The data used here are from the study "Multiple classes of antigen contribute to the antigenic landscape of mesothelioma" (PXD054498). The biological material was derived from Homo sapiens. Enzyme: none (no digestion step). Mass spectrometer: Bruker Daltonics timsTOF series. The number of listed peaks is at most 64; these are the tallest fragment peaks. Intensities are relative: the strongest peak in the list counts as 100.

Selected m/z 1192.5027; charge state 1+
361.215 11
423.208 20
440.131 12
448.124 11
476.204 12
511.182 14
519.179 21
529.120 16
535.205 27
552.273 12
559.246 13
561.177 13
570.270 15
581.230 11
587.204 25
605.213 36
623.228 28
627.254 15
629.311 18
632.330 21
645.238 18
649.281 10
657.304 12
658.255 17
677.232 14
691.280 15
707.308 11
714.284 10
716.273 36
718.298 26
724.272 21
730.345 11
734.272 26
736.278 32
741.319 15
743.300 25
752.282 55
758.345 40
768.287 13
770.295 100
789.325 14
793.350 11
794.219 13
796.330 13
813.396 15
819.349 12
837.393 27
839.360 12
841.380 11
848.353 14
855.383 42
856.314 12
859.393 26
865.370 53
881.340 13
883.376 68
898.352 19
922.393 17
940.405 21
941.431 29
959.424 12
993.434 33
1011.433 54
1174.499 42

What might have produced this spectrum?
FSEDGSFIGAY, confident

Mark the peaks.
y4 423.208
y5 570.270
b6-18 605.213
b6 623.228
y6 657.304
b7-18 752.282
b7 770.295
a8 855.383
b8-18 865.370
b8 883.376
b9-18 922.393
b9 940.405
b10-18 993.434
b10 1011.433
p-18 1174.499

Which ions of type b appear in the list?
b6, b7, b8, b9 and b10.